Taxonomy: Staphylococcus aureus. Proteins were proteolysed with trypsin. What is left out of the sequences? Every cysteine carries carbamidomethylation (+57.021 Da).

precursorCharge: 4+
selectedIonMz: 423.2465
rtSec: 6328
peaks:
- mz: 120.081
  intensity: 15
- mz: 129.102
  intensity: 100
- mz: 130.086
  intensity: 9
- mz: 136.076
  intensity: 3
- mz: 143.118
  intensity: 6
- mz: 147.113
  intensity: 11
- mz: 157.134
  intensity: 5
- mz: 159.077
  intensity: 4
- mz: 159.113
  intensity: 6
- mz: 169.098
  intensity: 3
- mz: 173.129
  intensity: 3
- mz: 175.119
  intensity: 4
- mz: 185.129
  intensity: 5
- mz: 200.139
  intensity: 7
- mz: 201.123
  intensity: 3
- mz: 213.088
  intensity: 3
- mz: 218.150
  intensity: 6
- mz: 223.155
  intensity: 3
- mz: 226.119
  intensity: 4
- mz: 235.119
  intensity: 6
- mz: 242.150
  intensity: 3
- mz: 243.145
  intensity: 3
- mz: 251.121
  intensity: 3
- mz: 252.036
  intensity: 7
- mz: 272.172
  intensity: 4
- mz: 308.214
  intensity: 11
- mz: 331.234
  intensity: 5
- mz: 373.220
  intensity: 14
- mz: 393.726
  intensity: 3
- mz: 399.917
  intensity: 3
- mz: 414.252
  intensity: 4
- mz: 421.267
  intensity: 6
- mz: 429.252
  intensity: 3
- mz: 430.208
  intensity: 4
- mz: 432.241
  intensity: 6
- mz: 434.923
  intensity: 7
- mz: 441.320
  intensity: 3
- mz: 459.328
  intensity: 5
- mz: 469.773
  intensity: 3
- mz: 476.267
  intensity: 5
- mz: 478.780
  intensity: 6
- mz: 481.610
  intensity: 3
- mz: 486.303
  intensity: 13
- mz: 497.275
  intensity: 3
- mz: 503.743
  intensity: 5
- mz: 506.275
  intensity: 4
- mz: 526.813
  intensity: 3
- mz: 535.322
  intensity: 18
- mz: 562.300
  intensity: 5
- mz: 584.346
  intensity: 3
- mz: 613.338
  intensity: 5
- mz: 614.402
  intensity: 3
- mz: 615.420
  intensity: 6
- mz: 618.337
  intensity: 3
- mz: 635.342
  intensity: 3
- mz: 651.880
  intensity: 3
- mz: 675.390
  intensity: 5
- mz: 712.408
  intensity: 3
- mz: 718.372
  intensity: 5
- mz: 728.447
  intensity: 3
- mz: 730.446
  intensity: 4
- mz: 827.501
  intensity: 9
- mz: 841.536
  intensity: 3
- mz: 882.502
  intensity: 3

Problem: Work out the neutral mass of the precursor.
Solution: First m/z − 1.00728, then × 4: 1688.957 Da.

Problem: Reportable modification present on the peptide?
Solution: The answer is yes: deamidation on N10.

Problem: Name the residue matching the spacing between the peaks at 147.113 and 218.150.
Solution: The two peaks differ by 71.037; this matches alanine (A), residue mass 71.037.

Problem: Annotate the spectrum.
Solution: [(129.102, "y1-H2O"), (308.214, "y6^2"), (147.113, "y1"), (827.501, "y8"), (130.086, "y1-NH3"), (434.923, "y12^3"), (200.139, "y2-H2O"), (615.420, "y6"), (432.241, "b8^2"), (218.150, "y2"), (459.328, "y4"), (331.234, "y3"), (414.252, "y8^2"), (730.446, "y7"), (469.773, "y9-NH3^2"), (201.123, "y2-NH3"), (651.880, "y12^2"), (441.320, "y4-H2O"), (497.275, "PN(deam)GVK internal")]

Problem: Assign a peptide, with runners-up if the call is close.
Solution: TKGTPHIQPN(deam)GVKIAK
Assignment confidence: 0.99

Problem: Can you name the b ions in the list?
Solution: b8.

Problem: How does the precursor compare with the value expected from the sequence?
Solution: Referenced to the computed m/z of 423.2466, the error is -0.3 ppm.

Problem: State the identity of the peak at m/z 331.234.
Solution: What appears at m/z 331.234 is y3, namely the last 3 residues (IAK), charge 1+.

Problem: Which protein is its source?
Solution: Purine nucleoside phosphorylase DeoD-type (deoD_2, A0A5S9I4W0), residues 2 to 17 (not unique: other genes encoding it, 2).